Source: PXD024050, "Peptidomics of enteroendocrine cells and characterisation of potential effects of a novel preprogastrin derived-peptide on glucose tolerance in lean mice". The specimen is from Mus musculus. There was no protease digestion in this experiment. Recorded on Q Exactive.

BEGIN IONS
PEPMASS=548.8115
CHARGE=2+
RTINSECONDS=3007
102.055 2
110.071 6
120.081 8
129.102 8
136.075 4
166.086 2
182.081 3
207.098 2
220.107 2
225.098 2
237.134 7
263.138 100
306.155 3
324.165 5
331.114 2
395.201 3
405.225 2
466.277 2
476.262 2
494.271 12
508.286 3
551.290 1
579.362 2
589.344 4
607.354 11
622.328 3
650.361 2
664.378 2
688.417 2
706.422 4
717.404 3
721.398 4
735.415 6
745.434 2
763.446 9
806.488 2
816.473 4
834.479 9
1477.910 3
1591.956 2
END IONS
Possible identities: {"VHSVAIVGAPF": 0.99}
Modifications: none
Calculated mass: 1095.6077 Da
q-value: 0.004
Protein: Arginase-2, mitochondrial (Arg2, O08691)
Location: 23-33
Precursor neutral mass: 1095.608 Da
Order taken from the database: V1-H2, V4-A5
Fragment assignments:
| m/z | ion |
|---|---|
| 110.07 | H immonium |
| 120.08 | F immonium |
| 166.09 | y1 |
| 225.10 | int(HS) |
| 237.13 | b2 |
| 263.14 | y2 |
| 306.16 | b3-H2O |
| 324.17 | b3 |
| 395.20 | int(HSVA) |
| 405.23 | b4-H2O |
| 466.28 | a5 |
| 476.26 | b5-H2O |
| 494.27 | b5 |
| 579.36 | a6 |
| 589.34 | b6-H2O |
| 607.35 | b6 |
| 688.42 | b7-H2O |
| 706.42 | b7 |
| 745.43 | b8-H2O |
| 763.45 | b8 |
| 806.49 | a9 |
| 816.47 | b9-H2O |
| 834.48 | b9 |